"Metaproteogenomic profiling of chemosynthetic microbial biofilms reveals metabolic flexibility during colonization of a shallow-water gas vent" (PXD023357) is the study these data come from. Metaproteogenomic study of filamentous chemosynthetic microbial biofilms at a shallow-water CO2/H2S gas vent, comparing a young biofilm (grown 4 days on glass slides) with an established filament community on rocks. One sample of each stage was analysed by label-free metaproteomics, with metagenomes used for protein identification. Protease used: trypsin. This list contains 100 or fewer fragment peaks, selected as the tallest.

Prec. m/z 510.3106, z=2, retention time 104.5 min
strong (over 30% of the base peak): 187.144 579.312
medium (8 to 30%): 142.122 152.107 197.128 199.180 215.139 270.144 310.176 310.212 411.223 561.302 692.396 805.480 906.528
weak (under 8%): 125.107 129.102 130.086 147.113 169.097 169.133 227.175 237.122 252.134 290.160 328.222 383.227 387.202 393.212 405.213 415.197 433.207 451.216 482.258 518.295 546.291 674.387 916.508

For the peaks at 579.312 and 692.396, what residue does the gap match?
The match is leucine or isoleucine (L/I): gap 113.084, residue mass 113.084.

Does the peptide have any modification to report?
No, there is none to report.

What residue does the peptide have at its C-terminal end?
The residue is lysine (K).

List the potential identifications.
LTIIPATYK - 99%

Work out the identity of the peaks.
147.113 (y1), 310.176 (y2), 411.223 (y3), 482.258 (y4), 579.312 (y5), 290.160 (y5^2), 692.396 (y6), 805.480 (y7), 906.528 (y8), 215.139 (b2), 328.222 (b3), 129.102 (y1-18), 130.086 (y1-17), 393.212 (y3-18), 561.302 (y5-18), 674.387 (y6-18), 197.128 (b2-18), 310.212 (b3-18), 187.144 (a2), 169.097 (int(PA)), 199.180 (int(II-28)), 227.175 (int(II)), 252.134 (int(PAT-18)), 270.144 (int(PAT)), 383.227 (int(IPAT)), 433.207 (int(PATY))

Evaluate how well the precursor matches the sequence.
The calculated m/z is 510.3104, so the error is +0.4 ppm.

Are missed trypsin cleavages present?
No missed sites.